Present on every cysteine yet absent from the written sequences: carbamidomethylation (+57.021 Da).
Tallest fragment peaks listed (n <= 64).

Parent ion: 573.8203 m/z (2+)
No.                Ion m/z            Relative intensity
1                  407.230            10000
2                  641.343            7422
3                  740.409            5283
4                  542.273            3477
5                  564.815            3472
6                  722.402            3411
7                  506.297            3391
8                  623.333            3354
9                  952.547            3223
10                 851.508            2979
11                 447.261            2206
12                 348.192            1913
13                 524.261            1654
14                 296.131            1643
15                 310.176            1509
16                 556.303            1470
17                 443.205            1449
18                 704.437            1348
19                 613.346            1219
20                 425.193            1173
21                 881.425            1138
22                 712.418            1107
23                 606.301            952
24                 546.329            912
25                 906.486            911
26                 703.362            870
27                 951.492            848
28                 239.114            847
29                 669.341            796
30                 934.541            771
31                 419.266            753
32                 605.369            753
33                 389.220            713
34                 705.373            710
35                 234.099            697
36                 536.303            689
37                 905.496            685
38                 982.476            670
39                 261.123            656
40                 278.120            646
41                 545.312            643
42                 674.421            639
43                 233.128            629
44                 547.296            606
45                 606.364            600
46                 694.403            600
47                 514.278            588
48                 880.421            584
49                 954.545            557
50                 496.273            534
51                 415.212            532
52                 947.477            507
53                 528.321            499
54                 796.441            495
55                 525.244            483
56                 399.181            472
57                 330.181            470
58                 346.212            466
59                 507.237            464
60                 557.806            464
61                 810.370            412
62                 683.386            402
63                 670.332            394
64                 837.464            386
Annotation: 407.23 y3 | 641.34 b6 | 740.41 b7 | 542.27 b5 | 564.82 prec-H2O(2+) | 722.40 b7-H2O | 506.30 y4 | 623.33 b6-H2O | 952.55 y8 | 851.51 y7 | 447.26 int(TFVV) | 348.19 int(TFV) | 524.26 b5-H2O | 296.13 b3 | 310.18 y2 | 443.21 b4 | 704.44 y6 | 613.35 a6 | 425.19 b4-H2O | 712.42 a7 | 239.11 int(HT) | 934.54 y8-H2O | 605.37 y5 | 389.22 y3-H2O | 536.30 y9-H2O(2+) | 261.12 int(PY) | 278.12 b3-H2O | 545.31 y9(2+) | 233.13 int(PY-CO) | 514.28 a5 | 415.21 a4 | 330.18 int(TFV-H2O) | 346.21 int(FVV) | 837.46 b8
Call: GHTFVVVPYK
Estimated confidence: 0.99
Lower-ranked matches: -
Mods: none; Precursor mass error: +2.4 ppm; Bonds covered: 8 of 9; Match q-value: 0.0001

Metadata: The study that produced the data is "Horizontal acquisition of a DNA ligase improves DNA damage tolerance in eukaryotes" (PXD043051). The sample was obtained from Adineta vaga. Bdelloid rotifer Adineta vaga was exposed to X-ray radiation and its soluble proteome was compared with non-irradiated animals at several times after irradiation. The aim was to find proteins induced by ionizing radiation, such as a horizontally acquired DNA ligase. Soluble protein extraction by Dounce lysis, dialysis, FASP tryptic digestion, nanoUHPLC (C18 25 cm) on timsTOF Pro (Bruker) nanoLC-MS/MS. Recorded for this sample: material: whole animal soluble protein extract. Proteins were digested with trypsin. The data come from timsTOF Pro.